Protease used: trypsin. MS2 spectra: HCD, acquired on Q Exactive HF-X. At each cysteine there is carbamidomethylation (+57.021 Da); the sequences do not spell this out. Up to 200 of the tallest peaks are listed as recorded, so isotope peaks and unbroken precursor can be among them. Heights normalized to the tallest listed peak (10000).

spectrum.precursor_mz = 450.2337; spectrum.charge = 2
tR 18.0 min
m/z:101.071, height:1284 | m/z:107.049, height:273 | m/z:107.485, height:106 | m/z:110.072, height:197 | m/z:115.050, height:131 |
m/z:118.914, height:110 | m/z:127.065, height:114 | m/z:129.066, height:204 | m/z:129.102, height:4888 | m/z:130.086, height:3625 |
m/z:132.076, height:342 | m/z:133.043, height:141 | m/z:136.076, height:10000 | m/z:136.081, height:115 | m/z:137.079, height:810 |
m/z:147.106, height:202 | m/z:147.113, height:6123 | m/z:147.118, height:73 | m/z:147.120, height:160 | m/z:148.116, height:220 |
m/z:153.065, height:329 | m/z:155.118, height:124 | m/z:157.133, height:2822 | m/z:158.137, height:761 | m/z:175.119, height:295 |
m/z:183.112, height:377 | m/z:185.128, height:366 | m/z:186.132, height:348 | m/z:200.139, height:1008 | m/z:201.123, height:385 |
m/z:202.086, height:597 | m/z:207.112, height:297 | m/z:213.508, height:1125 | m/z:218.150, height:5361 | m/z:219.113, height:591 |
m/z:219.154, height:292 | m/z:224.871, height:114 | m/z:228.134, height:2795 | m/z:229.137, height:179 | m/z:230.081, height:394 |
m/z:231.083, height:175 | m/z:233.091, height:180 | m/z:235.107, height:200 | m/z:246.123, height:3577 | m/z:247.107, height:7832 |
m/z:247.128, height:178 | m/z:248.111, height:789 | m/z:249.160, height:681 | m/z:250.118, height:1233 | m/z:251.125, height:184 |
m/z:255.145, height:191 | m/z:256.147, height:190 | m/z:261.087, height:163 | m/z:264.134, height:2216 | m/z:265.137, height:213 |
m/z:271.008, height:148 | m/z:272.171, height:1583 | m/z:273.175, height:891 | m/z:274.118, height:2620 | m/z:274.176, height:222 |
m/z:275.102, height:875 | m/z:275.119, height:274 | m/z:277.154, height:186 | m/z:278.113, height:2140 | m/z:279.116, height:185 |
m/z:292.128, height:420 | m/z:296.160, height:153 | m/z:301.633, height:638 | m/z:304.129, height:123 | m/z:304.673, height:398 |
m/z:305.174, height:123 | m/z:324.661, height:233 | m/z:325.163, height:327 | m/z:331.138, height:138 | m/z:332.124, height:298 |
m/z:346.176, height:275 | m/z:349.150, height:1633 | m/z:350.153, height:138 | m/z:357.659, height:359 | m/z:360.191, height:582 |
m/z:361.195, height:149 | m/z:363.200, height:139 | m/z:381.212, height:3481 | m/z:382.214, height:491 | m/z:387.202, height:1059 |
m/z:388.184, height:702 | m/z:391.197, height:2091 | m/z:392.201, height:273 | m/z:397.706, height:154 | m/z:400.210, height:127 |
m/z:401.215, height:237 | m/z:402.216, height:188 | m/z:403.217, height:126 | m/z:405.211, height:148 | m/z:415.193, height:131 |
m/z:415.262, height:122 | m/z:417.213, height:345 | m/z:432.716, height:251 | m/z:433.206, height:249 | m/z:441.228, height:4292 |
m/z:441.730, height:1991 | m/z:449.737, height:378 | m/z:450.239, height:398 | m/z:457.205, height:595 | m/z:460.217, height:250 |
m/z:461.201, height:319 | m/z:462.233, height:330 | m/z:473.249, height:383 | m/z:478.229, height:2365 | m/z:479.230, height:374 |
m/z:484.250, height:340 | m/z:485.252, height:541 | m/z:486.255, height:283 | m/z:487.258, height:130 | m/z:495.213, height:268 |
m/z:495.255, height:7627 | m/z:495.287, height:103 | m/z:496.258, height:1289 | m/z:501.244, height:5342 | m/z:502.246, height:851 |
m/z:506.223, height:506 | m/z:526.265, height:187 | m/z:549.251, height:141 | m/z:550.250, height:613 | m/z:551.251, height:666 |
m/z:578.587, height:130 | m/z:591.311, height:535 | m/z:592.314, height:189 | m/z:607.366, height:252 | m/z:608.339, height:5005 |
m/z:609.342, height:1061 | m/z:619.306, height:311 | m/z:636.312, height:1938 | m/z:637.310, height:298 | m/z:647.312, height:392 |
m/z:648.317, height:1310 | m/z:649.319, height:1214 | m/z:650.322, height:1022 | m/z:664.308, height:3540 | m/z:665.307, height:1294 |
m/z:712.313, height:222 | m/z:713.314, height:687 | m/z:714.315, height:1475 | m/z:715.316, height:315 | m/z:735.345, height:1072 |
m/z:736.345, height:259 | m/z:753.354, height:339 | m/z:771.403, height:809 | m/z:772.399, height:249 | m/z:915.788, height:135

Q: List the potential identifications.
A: QYINYAK (99%)

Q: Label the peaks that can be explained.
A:
ion	m/z
y1	147.113
y2	218.150
y3	381.212
y4	495.255
y5	608.339
y5++	304.673
y6	771.403
b2	292.128
b3	405.211
b6	753.354
y1-H2O	129.102
y1-NH3	130.086
y2-H2O	200.139
y2-NH3	201.123
y3-H2O	363.200
y4-NH3	478.229
y5-NH3	591.311
y5-NH3++	296.160
b2-H2O	274.118
b2-NH3	275.102
b3-H2O	387.202
b3-NH3	388.184
b4-H2O	501.244
b5-H2O	664.308
b6-H2O	735.345
a1	101.071
a2	264.134
precursor-H2O++	441.228
int. YA-CO	207.112
int. IN	228.134
int. YA	235.107
int. YI-CO	249.160
int. NY-CO	250.118
int. YI	277.154
int. NY	278.113
int. NYA	349.150
int. YIN	391.197
int. INYA	462.233
Y immonium	136.076
Y immonium isotope	137.079
y1 isotope	148.116
y2 isotope	219.154
int. IN isotope	229.137
a2 isotope	265.137
b2-H2O isotope	275.119
int. NY isotope	279.116
y5++ isotope	305.174
int. NYA isotope	350.153
y3 isotope	382.214
int. YIN isotope	392.201
precursor-H2O++ isotope	441.730
y4-NH3 isotope	479.230
y4 isotope	496.258
b4-H2O isotope	502.246
y5-NH3 isotope	592.314
y5 isotope	609.342
b5-H2O isotope	665.307
b6-H2O isotope	736.345
y6 isotope	772.399

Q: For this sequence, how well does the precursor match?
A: The theoretical value, m/z 450.2347, yields a relative error of -2.2 ppm.

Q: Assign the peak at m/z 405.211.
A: The m/z 405.211 peak is b3, meaning the first 3 residues (QYI), charge 1+.